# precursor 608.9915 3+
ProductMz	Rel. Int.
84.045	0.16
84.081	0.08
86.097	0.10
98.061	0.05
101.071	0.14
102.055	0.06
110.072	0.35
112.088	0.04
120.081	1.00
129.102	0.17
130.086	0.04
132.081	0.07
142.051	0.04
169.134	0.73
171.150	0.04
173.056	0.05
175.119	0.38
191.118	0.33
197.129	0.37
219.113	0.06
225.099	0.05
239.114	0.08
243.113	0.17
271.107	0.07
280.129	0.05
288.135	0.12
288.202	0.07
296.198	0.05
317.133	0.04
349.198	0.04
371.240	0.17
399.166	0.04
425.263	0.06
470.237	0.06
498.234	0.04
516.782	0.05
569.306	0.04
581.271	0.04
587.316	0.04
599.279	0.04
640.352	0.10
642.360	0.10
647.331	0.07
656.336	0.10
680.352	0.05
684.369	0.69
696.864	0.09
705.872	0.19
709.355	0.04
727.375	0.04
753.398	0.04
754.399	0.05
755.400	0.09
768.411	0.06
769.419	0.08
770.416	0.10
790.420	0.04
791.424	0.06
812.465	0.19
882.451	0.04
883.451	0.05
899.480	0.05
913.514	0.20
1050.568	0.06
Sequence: AFPVVSSSHTKPSEPVR (very strong)
Theoretical neutral mass: 1823.9530 Da
Matched intensity: 71%
Bonds covered: 12 of 16
Assigned peaks: immonium E-H2O at 84.045, immonium K-NH3 at 84.081, immonium E at 102.055, immonium H at 110.072, immonium R-NH3 at 112.088, immonium F at 120.081, internal PV-CO at 169.134, y1 at 175.119, a2 at 191.118, internal PV at 197.129, b2 at 219.113, internal SH at 225.099, internal HT at 239.114, internal PVV at 296.198, y3 at 371.240, internal SSSH at 399.166, y9-H2O^2 at 516.782, y10^2 at 569.306, y5 at 587.316, y12-H2O^2 at 647.331, y12^2 at 656.336, y6 at 684.369, y13-H2O^2 at 696.864, y13^2 at 705.872, y14^2 at 755.400, y7 at 812.465, y8 at 913.514, y9 at 1050.568

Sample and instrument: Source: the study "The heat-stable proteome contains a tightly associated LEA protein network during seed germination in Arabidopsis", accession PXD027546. Biological source: Arabidopsis thaliana. Recorded for this sample: strain: Col-0; genotype: wild type; extract: heat-stable protein fraction. Digestion enzyme: trypsin. MS2 spectra: HCD, acquired on Q Exactive HF.